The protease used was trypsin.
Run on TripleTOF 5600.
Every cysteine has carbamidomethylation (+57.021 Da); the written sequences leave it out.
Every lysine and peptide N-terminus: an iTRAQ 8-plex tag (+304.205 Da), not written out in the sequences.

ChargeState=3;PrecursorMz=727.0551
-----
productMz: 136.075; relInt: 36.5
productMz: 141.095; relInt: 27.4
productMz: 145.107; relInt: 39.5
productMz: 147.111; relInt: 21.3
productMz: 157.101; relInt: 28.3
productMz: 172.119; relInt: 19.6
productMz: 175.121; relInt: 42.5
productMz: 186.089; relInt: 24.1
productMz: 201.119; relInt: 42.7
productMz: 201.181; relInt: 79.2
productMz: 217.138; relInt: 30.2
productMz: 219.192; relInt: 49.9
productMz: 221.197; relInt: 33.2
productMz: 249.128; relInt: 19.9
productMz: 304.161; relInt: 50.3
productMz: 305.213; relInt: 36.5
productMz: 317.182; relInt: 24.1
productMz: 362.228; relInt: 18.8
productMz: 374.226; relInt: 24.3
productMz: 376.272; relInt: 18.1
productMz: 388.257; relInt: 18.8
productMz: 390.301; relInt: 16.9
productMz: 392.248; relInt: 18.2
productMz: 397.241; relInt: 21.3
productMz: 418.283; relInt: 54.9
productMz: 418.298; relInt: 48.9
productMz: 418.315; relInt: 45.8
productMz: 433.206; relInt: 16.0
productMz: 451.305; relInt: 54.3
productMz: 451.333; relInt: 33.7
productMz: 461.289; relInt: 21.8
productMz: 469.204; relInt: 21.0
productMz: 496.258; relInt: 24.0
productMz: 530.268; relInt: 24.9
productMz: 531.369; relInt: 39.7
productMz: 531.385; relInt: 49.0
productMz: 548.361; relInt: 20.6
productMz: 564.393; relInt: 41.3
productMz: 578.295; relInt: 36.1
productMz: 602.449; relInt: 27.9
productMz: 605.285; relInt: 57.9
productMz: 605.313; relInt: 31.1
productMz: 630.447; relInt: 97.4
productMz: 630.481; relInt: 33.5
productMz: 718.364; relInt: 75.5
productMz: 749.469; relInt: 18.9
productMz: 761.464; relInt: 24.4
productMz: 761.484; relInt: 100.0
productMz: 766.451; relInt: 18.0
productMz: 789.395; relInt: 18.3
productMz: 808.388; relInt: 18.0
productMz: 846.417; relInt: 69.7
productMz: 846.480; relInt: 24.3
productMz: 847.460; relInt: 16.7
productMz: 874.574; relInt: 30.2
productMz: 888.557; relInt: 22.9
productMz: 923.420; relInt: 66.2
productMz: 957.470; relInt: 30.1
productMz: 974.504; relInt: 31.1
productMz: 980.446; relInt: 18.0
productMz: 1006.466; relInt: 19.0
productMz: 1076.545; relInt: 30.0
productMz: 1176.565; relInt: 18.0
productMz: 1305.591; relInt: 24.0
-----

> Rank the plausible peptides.
LLVMIESDQGALTAEER, very strong

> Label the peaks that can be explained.
761.484 b4 | 630.447 b3 | 718.364 y6 | 846.417 y8 | 605.285 y5 | 304.161 y2 | 531.385 b2 | 418.298 b1 | 175.121 y1 | 305.213 tag ion | 974.504 y9 | 874.574 b5 | 957.470 y9-NH3 | 602.449 a3 | 1305.591 y12 | 789.395 y7 | 1176.565 y11 | 390.301 a1 | 433.206 y3

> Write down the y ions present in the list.
y1, y2, y3, y5, y6, y7, y8, y9, y11 and y12.

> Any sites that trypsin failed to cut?
Missed sites: 0.

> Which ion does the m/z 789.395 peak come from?
m/z 789.395 is labelled y7, which refers to the last 7 residues (ALTAEER), charge 1+.

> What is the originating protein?
Splicing factor 3B subunit (Ahy_A09g041801, A0A445BDU9), residues 791 to 807.